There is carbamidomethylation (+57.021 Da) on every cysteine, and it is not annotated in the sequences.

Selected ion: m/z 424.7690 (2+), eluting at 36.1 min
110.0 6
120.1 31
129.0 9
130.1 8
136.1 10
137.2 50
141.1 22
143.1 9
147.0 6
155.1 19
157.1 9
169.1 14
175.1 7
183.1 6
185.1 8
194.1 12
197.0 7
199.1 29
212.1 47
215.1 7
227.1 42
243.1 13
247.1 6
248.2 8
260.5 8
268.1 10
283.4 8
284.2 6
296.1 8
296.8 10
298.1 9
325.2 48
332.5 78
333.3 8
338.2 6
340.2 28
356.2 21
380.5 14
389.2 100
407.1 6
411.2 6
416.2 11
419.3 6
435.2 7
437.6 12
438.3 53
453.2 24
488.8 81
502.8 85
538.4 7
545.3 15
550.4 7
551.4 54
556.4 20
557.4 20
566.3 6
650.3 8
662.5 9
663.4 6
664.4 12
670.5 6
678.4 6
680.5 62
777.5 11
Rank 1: APEIIIGK[+8.0142]
Confidence in the match: firm
Close rivals: n/a
Chemical formula: C33[13C]6H69N7[15N]2O11 | Calculated mass: 847.5259 Da | Precursor error: -2.8 ppm | Explained intensity: 39% | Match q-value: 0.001 | Protein: Serine/threonine-protein kinase PRP4 homolog (PRP4K, Q13523) | Organism: Homo sapiens | Stretches of unproven order: none
Annotated peaks:
- 137.2: y1-H2O
- 141.1: a2
- 155.1: y1
- 169.1: b2
- 194.1: y2-H2O
- 212.1: y2
- 298.1: b3
- 325.2: y3
- 389.2: y7++
- 411.2: b4
- 438.3: y4
- 551.4: y5
- 680.5: y6
- 777.5: y7

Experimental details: Taxonomy: Homo sapiens. The sample was digested using trypsin. Peptides were fragmented with HCD and the spectra were recorded on Orbitrap Ascend. Fragment masses are of low resolution, good to about 0.5 m/z.